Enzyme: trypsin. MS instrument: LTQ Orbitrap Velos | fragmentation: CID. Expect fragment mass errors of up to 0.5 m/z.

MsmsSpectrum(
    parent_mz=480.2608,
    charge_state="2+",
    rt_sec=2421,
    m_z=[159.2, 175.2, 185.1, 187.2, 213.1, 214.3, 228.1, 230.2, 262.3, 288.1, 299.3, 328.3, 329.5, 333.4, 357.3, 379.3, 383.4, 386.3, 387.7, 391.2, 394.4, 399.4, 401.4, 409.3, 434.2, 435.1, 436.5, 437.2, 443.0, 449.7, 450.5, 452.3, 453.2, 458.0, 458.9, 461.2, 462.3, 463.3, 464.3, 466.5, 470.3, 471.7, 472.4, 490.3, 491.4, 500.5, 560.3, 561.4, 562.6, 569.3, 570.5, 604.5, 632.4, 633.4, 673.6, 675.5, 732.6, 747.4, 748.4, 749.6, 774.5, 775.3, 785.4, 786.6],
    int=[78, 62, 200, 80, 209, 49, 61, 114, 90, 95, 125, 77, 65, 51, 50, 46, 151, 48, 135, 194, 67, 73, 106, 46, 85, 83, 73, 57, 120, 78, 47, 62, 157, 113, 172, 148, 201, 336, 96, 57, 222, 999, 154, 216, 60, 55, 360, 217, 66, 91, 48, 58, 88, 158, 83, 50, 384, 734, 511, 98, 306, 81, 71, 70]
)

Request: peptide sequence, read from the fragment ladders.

The neutral mass of the precursor (m/z 480.2608, 2+) is 958.507 Da.

From the C-terminus, the y series, with water plus one proton (19.018) as its origin:
y1 175.2: +156.2 = R
y2 262.3: +87.1 = S
y3 391.2: +128.9 = E
y4 490.3: +99.1 = V
y5 561.4: +71.1 = A
y6 632.4: +71.0 = A
y7 747.4: +115.0 = D
Step from the final y ion to the whole peptide (MH+): 212.1 = a gap that may be D + P, or L/I + V (this step gives no order)

The b ladder begins at 1.007 (a proton) and is read from the N-terminus:
b2 213.1: +212.1 = a gap that may be D + P, or L/I + V (this step gives no order)
b3 328.3: +115.2 = D
b4 399.4: +71.1 = A
b5 470.3: +70.9 = A
b6 569.3: +99.0 = V
b8 785.4: +216.1 = a gap that may be D + T, or E + S (this step gives no order)
Difference between MH+ less water and the last b ion: 156.1 = R

Sequence with mass gaps: [212.1]DAAVESR.

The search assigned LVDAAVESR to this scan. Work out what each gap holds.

LV weighs 212.152, for the gap of 212.1.
Whole peptide: calculated 958.508 Da, measured 958.507.

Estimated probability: 0.99
Peak annotations: y1 = 175.2, y2 = 262.3, y3 = 391.2, y4 = 490.3, y5 = 561.4, y6 = 632.4, y7 = 747.4, b2 = 213.1, b3 = 328.3, b4 = 399.4, b5 = 470.3, b6 = 569.3, b8 = 785.4, b5-H2O = 452.3, a2 = 185.1, prec-H2O++ = 471.7, y4 M+1 = 491.4, y5 M+1 = 562.6